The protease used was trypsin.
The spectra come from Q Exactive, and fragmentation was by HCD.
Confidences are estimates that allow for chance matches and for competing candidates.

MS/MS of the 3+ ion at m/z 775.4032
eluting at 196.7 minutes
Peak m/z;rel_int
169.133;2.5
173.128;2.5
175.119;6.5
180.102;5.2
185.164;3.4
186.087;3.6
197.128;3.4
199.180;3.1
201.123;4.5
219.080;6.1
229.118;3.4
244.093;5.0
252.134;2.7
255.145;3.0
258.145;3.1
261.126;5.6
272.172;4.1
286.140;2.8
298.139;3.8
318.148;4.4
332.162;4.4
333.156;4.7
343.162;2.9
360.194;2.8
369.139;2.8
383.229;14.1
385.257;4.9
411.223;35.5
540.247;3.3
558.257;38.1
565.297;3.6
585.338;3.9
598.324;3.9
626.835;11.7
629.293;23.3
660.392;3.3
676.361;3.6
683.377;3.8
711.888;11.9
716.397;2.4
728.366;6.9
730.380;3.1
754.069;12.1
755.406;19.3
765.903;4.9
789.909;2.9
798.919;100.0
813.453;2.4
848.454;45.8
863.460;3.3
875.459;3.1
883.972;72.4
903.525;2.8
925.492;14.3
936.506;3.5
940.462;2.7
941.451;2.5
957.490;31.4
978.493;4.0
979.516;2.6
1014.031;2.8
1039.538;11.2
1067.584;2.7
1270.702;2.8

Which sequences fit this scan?
(-17.03)-QSVIM(+15.99)AVSSGLGRPEVEAELPR
Estimated probability: 0.99
Close rivals: none found

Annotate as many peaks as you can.
798.919 -> y15++, 883.972 -> y17++, 848.454 -> y16++, 558.257 -> b5, 411.223 -> b4, 957.490 -> y18++, 629.293 -> b6, 755.406 -> y14++, 925.492 -> y18-CH4SO++, 383.229 -> a4, 754.069 -> precursor-CH4SO+++, 711.888 -> y13++, 626.835 -> y11++, 1039.538 -> y9, 728.366 -> b7, 175.119 -> y1, 219.080 -> internal-M(+15.99)A, 261.126 -> internal-IM(+15.99), 385.257 -> y3, 201.123 -> internal-EV-CO, 318.148 -> internal-M(+15.99)AV, 332.162 -> internal-IM(+15.99)A, 272.172 -> y2, 598.324 -> y10++, 585.338 -> y5, 298.139 -> b3, 683.377 -> y12++, 565.297 -> b6-CH4SO, 676.361 -> y19+++, 229.118 -> internal-EV, 540.247 -> b5-H2O, 875.459 -> y17-NH3++, 258.145 -> internal-AVS, 255.145 -> y2-NH3, 789.909 -> y15-H2O++, 1014.031 -> y19++, 360.194 -> internal-VIM(+15.99), 813.453 -> y7